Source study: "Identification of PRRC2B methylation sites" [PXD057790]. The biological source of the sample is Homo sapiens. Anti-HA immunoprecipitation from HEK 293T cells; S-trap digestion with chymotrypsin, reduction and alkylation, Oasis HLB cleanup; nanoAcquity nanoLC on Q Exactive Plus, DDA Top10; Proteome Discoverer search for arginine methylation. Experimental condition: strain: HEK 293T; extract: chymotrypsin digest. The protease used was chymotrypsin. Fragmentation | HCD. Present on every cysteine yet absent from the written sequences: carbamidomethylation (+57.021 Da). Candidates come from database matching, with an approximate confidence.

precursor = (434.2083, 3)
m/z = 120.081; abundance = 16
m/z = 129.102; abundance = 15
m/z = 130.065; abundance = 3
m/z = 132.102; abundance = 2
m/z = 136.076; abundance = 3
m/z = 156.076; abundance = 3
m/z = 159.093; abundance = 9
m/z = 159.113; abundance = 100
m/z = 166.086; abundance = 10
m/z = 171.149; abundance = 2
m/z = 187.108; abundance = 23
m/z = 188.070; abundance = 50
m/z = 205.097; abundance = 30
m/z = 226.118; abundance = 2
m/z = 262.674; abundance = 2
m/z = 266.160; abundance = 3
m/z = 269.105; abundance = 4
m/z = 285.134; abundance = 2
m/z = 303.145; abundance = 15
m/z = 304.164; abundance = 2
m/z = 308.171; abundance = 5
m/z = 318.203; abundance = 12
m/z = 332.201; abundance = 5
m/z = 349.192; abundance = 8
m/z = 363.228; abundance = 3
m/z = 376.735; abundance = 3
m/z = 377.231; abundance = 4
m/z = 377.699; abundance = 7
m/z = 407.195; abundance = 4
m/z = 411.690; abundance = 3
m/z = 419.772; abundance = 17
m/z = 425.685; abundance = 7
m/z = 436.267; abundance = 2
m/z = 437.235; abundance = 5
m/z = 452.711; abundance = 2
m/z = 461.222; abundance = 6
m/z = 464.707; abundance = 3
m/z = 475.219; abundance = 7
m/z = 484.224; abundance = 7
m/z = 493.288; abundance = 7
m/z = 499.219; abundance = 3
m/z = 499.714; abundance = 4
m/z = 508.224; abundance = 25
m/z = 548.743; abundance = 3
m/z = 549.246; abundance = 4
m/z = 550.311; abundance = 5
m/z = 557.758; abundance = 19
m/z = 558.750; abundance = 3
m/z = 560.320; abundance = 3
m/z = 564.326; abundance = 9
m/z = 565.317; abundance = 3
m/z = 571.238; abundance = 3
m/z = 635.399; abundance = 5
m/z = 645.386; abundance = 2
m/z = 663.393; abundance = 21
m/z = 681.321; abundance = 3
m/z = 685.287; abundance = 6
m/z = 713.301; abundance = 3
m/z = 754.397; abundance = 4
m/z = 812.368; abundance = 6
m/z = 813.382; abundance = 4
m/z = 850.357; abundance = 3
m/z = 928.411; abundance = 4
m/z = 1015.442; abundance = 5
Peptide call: SVVSDKNHMHF - 99%
PTMs: none; Elemental formula: C56H85N17O17S; Monoisotopic mass: 1299.6030 Da; Cleavages seen: 7 of 10; From protein: FACT complex subunit SPT16 (SUPT16H, Q9Y5B9); Location: 258-268; Species: Homo sapiens
Peak annotations:
120.081 imm F
159.113 a2
166.086 y1
187.108 b2
269.105 int(HM)
285.134 y2-18
303.145 y2
407.195 y6(2+)
464.707 y7(2+)
499.219 y8-18(2+)
499.714 y8-17(2+)
508.224 y8(2+)
549.246 y9-17(2+)
557.758 y9(2+)
685.287 y5
813.382 y6
928.411 y7
1015.442 y8